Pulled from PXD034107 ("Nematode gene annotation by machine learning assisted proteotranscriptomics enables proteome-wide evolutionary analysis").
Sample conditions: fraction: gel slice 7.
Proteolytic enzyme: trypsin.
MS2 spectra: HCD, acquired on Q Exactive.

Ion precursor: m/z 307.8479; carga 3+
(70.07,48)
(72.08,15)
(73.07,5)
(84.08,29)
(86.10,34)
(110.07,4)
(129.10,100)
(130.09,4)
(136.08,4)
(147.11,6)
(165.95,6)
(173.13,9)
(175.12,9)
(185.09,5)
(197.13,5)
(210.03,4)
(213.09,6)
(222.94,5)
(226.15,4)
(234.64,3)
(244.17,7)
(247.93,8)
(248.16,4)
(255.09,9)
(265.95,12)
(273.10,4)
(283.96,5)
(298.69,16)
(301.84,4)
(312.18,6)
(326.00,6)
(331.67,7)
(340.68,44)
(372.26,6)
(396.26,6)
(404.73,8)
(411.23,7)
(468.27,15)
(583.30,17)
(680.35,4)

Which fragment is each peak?
70.07: imm. P, 340.68: y6²⁺, 86.10: imm. L/I, 84.08: imm. K-NH3, 583.30: y5, 468.27: y4, 72.08: imm. V, 175.12: y1, 404.73: y7²⁺, 331.67: y6-H2O²⁺, 312.18: y2, 213.09: int PD, 185.09: int PD-CO, 110.07: imm. H, 680.35: y6, 226.15: int KP, 234.64: y4²⁺

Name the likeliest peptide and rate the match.
IKPDGVHR
Probability: 99%